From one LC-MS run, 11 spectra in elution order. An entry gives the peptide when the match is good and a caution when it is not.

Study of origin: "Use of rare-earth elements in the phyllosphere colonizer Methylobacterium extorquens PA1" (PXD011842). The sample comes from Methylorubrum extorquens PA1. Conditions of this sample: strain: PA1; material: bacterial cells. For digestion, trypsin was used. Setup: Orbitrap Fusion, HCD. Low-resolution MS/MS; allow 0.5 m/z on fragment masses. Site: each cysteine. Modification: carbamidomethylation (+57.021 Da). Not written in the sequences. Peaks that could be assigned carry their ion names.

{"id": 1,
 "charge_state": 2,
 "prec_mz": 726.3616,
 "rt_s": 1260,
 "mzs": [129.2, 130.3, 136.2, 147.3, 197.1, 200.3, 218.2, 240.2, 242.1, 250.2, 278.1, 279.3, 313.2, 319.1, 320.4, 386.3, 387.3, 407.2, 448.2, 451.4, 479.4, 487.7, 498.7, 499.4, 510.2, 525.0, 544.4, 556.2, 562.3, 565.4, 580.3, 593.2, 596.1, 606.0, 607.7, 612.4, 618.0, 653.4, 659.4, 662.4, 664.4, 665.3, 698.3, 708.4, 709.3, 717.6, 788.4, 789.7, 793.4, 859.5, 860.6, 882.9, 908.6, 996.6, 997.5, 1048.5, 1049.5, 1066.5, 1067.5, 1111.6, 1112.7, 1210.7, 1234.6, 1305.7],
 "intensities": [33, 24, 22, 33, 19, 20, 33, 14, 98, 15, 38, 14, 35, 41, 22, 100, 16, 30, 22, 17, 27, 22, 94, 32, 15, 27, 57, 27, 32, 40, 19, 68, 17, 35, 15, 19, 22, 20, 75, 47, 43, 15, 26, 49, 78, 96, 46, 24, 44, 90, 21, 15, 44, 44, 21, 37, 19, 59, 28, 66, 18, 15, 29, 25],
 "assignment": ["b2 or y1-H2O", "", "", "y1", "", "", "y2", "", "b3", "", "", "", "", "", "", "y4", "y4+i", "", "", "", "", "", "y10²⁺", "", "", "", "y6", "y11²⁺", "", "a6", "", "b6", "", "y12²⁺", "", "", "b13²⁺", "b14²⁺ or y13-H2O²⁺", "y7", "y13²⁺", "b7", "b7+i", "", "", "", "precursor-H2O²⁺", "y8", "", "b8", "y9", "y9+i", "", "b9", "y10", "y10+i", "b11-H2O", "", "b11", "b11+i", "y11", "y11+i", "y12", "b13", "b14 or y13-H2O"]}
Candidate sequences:
  GALVDHAEN[+0.9840]GTPAAK	high
Theoretical neutral mass: 1450.7052 Da

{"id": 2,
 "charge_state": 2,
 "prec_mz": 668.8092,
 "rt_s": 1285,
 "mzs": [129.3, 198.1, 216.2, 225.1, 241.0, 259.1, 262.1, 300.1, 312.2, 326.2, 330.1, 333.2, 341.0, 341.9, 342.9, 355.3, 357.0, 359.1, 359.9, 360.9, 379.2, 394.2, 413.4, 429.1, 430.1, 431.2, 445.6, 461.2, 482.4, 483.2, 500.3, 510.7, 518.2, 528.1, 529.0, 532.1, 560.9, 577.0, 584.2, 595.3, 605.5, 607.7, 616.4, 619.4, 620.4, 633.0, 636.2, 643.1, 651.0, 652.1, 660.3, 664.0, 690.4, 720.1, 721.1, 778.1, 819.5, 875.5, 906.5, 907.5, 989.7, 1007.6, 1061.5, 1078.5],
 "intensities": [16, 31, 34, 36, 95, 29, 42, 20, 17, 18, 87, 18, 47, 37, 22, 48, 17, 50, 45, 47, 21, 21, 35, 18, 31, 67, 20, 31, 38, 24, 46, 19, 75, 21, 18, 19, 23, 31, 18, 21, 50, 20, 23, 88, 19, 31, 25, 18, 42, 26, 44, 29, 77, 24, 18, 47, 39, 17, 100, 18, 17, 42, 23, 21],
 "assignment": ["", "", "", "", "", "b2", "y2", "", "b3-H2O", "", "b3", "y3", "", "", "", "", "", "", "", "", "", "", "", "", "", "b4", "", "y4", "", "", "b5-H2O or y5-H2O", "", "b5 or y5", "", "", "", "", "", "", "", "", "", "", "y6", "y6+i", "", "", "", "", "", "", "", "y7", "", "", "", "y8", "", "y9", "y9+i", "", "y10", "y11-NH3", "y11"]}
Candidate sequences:
  [+43.0058]-SQATSEATGQASR	fairly high
Theoretical neutral mass: 1335.6015 Da

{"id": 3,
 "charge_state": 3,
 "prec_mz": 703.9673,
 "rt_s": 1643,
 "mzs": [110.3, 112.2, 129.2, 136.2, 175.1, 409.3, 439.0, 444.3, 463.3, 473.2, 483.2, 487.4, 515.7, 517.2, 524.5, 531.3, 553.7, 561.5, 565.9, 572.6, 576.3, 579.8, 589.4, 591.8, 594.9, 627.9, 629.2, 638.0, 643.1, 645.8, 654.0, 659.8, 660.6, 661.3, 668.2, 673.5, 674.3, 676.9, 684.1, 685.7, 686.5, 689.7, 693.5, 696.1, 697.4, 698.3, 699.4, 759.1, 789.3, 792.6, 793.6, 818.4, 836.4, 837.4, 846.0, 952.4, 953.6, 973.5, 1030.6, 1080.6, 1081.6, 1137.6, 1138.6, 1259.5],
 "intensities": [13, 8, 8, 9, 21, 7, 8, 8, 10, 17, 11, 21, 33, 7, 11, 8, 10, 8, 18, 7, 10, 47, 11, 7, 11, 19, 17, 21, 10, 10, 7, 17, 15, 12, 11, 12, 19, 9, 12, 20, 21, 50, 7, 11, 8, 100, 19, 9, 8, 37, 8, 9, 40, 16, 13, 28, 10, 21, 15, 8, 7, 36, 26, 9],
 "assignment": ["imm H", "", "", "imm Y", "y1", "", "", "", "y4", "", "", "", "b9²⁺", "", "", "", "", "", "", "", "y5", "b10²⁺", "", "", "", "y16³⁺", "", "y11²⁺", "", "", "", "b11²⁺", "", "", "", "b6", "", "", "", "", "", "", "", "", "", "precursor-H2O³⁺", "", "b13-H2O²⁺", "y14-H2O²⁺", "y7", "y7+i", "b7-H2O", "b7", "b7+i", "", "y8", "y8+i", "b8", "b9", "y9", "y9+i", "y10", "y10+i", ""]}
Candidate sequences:
  [+43.0058]-ADREGTYHGQCSELCGAR	low

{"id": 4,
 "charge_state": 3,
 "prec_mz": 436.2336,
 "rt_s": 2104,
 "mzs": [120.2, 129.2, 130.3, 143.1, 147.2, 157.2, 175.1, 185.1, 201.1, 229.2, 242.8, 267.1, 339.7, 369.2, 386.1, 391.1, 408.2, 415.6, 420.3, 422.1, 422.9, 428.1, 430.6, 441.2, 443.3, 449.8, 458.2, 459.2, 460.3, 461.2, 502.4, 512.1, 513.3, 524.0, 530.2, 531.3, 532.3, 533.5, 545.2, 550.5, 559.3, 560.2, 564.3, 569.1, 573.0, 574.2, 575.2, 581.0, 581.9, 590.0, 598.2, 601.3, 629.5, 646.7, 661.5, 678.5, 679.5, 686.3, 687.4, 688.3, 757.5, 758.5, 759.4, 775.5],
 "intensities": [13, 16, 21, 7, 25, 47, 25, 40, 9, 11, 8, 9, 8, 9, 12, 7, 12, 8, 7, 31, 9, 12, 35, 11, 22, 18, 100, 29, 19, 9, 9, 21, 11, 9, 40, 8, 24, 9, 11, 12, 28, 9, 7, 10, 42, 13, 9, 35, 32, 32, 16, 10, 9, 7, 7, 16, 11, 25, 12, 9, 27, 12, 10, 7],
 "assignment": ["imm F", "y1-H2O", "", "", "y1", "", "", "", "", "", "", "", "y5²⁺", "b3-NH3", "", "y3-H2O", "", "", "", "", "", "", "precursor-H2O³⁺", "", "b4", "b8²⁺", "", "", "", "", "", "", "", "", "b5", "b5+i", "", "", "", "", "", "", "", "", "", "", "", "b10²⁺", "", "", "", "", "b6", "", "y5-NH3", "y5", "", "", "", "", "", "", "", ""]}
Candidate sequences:
  [+43.0058]-RADGSVIRFDK	fairly high
Theoretical neutral mass: 1305.6789 Da
Source protein: Large ribosomal subunit protein uL14 (rplN, A9W4T0)
Protein positions: 71-81

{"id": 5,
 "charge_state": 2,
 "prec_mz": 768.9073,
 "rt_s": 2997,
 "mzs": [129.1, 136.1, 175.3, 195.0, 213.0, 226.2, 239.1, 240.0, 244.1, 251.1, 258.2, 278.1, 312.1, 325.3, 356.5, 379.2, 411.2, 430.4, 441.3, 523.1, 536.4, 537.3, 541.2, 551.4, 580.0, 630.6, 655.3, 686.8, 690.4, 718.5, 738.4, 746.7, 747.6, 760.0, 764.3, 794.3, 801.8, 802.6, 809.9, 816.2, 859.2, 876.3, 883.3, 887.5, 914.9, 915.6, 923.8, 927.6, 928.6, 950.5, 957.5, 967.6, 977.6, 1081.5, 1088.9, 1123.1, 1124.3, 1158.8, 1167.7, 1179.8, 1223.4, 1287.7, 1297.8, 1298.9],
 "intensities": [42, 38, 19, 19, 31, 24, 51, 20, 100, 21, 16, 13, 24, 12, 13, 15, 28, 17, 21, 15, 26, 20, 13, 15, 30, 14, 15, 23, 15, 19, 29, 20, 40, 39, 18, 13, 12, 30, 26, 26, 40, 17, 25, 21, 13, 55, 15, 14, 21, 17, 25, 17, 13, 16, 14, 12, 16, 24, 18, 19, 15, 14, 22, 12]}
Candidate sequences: not identified

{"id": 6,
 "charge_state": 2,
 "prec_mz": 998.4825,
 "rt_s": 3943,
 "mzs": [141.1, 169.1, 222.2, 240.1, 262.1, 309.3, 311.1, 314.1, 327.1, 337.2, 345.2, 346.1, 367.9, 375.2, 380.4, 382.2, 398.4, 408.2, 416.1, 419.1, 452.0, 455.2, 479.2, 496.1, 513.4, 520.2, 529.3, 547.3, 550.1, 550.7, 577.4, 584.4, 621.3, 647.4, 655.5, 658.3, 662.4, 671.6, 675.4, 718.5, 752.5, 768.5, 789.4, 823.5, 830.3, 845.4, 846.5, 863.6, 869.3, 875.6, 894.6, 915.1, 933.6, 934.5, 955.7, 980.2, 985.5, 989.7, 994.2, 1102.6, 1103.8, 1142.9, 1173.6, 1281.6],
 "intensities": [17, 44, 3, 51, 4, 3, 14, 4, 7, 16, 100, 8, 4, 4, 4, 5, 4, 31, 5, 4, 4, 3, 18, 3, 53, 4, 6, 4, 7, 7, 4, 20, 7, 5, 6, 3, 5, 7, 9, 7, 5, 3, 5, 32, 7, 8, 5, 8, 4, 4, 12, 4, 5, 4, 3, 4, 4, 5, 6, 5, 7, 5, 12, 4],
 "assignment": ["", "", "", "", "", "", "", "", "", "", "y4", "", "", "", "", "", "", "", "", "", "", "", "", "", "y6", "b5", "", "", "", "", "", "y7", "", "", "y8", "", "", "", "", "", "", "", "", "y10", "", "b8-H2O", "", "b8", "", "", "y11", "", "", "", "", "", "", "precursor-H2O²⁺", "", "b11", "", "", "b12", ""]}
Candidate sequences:
  GMPSFSQQPAAAPAAAPAPAAS	fairly high
Theoretical neutral mass: 1994.9520 Da
Source protein: Small ribosomal subunit protein bS21 (rpsU, A0A2N9ALY4)
Protein positions: 87-108

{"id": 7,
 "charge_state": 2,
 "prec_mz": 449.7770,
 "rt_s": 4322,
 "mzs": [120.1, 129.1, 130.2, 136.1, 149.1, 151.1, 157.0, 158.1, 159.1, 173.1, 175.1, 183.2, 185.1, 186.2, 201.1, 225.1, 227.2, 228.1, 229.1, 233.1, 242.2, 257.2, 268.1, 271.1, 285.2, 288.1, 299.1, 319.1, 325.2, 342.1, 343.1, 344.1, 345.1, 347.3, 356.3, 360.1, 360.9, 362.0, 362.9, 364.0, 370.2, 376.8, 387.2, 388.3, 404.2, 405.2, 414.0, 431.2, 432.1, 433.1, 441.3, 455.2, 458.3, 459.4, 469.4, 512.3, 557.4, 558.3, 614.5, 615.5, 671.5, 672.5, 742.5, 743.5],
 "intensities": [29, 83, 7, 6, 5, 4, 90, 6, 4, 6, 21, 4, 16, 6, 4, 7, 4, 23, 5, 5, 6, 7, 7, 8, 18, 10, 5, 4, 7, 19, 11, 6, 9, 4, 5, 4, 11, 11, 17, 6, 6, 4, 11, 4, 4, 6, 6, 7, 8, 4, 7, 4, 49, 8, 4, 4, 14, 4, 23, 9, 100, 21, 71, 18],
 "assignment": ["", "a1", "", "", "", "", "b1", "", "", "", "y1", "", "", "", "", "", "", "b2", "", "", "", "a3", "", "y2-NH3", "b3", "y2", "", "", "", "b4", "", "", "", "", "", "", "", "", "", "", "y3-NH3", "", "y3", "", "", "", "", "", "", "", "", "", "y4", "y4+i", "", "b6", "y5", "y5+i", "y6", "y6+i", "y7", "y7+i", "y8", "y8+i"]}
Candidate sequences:
  [+43.0058]-LAGGVAVIR	fairly high
Theoretical neutral mass: 897.5396 Da

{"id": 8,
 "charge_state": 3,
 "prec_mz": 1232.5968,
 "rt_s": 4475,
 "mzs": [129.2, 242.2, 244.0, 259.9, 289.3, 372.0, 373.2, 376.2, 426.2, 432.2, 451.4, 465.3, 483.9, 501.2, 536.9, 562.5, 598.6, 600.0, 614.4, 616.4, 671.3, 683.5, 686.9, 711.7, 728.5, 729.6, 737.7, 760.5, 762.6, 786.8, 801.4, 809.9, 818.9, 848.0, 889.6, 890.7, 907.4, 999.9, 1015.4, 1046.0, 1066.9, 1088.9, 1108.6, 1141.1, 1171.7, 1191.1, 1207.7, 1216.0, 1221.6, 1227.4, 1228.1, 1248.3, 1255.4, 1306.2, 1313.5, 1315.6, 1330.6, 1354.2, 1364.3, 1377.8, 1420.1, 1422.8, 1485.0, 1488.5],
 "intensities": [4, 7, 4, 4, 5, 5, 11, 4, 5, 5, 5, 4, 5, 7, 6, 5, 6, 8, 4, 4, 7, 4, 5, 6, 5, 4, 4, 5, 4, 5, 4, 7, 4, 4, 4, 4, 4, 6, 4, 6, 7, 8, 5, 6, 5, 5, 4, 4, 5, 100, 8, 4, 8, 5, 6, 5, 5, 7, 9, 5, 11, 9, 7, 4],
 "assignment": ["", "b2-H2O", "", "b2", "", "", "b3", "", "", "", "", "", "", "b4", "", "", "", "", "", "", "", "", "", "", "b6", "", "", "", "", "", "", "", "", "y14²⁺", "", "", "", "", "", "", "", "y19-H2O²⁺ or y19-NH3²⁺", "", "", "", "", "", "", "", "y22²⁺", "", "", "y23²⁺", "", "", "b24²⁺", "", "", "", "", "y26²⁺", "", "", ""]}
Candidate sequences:
  QMLQKVEITDGGDSDILTGDQ[+0.9840]IDRTELADFNEK	very low
  QMLQKVEITDGGDSDILTGDQIDRTELADFNEK via the M+1 peak	very low

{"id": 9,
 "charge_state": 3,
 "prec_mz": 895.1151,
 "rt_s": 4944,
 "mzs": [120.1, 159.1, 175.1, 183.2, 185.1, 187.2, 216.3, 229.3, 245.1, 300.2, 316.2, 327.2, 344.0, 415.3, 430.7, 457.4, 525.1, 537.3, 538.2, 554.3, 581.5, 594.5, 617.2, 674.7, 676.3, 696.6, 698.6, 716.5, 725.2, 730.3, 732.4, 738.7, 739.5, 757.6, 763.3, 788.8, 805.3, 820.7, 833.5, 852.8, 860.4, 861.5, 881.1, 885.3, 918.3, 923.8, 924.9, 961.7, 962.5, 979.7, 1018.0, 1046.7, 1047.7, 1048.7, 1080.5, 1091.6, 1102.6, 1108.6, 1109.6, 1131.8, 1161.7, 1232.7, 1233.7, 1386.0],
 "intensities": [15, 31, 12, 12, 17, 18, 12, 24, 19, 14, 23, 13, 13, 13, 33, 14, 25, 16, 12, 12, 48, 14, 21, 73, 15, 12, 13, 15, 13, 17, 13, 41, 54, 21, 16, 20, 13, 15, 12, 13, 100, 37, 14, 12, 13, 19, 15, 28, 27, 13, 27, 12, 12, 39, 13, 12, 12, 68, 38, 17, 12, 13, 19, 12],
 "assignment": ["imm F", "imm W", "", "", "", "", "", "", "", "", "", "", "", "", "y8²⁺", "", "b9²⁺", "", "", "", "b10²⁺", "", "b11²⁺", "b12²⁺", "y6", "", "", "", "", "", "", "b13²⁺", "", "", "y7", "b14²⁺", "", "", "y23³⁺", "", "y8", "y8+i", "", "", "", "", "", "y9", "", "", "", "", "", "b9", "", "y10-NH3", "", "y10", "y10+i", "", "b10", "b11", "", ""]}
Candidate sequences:
  WAIHPSQIDLAN[+0.9840]EVFTPSEAEVTK	medium

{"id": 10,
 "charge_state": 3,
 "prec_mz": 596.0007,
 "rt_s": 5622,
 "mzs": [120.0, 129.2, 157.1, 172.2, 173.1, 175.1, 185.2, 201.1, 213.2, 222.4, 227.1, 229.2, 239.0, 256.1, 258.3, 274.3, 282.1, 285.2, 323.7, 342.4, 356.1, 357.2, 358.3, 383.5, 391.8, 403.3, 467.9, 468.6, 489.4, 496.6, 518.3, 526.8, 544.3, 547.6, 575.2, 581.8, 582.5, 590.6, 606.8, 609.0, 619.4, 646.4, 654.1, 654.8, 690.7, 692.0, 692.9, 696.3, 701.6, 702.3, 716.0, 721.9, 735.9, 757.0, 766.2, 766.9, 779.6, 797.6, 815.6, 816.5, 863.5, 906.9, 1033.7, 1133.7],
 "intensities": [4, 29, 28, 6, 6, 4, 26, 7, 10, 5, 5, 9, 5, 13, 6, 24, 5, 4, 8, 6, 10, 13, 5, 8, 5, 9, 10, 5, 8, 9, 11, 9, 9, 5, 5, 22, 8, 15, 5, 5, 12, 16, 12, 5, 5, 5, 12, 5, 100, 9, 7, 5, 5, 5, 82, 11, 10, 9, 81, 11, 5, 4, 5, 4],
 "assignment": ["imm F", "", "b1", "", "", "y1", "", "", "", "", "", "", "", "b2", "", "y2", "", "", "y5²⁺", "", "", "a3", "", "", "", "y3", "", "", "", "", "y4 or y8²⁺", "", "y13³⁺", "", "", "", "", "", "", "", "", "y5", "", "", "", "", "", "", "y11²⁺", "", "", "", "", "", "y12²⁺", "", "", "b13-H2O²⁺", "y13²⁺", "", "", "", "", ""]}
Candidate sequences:
  [+43.0058]-LVEPLRELFKDEVR	fairly high
Theoretical neutral mass: 1784.9785 Da
Source protein: GMP synthase [glutamine-hydrolyzing] (guaA, A0A1S1P2W7)
Protein positions: 368-381

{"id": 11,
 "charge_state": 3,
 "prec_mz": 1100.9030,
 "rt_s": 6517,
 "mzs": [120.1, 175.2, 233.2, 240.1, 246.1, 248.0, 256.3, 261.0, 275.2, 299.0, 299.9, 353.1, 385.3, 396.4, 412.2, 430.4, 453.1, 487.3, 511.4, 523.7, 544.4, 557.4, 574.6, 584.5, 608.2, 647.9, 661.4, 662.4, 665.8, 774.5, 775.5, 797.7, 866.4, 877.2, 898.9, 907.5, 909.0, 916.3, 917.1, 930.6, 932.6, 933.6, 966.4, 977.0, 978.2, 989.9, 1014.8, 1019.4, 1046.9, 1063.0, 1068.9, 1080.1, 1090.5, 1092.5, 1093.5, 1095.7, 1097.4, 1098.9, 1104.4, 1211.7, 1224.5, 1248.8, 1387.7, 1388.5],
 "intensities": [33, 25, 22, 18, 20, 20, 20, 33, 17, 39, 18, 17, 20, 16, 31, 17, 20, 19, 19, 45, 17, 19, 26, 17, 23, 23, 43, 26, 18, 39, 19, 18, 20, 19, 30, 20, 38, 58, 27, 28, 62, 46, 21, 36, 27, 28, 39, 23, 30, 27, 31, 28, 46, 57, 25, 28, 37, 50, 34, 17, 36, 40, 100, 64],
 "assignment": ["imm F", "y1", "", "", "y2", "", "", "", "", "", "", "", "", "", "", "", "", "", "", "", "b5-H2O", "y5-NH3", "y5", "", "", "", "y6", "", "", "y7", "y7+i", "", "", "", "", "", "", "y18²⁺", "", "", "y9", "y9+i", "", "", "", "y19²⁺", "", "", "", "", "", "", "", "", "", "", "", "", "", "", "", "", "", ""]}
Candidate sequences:
  [+43.0058]-KVFGSTEGTIFLFPASGTGIWESALSNTLAR	very low